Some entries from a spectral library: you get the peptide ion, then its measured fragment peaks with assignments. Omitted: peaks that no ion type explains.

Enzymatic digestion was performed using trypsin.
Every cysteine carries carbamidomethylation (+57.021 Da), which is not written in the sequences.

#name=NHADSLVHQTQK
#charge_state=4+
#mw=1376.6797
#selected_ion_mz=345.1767
mass  Abundance  annotation
110.072  11.70  Imm-H
129.103  6.59  y1-H2O
235.081  13.87  b2-NH3
237.134  18.31  int(VH)
252.109  23.75  b2
258.141  8.04  y2-NH3
306.117  8.43  b3-NH3
323.148  10.58  b3
367.173  5.00  int(HQT)
376.219  15.03  y3
421.147  13.50  b4-NH3
438.179  14.71  b4
486.264  7.74  y4-H2O
487.259  13.26  y4-NH3
504.273  15.86  y4
507.200  8.20  b5-H2O
525.215  34.64  b5
641.336  34.64  y5
740.411  100.00  y6
853.481  15.12  y7
Confidence: 99%

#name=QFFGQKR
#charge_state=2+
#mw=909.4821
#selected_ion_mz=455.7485
mass  Abundance  annotation
84.044  12.77  Imm-Q-NH3
84.081  8.79  Imm-K-NH3
101.071  14.33  a1
112.087  2.71  Imm-R-NH3
120.081  72.17  Imm-F
175.119  30.08  y1
205.098  1.30  int(FG)
244.650  4.96  y4(2+)
248.139  19.14  a2
258.123  15.64  b2-H2O
259.107  2.26  b2-NH3
276.133  3.60  b2
286.187  3.70  y2-NH3
303.213  9.34  y2
309.672  2.04  y5-NH3(2+)
405.191  1.61  b3-H2O
406.177  2.62  b3-NH3
431.271  5.49  y3
446.742  51.71  precursor-H2O(2+)
471.263  5.15  y4-NH3
488.293  50.78  y4
618.335  5.97  y5-NH3
635.362  100.00  y5
782.428  11.05  y6
Confidence: 99%

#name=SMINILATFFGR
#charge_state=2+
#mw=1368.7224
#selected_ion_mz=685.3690
mass  Abundance  annotation
120.081  2.31  Imm-F
175.119  2.32  y1
191.084  21.34  a2
200.139  5.96  int(IN-CO)
219.079  34.35  b2
228.134  27.03  int(IN)
232.140  4.12  y2
332.164  9.27  b3
341.217  5.80  int(INI)
362.183  2.72  y3-NH3
428.196  3.13  b4-H2O
446.208  9.95  b4
526.273  4.50  y4
542.263  2.08  b5-NH3
559.291  3.66  b5
627.322  18.52  y5
680.348  1.24  y6-H2O
698.360  51.27  y6
811.445  100.00  y7
924.530  18.40  y8
1021.538  1.45  y9-NH3
1038.571  39.89  y9
Confidence: 99%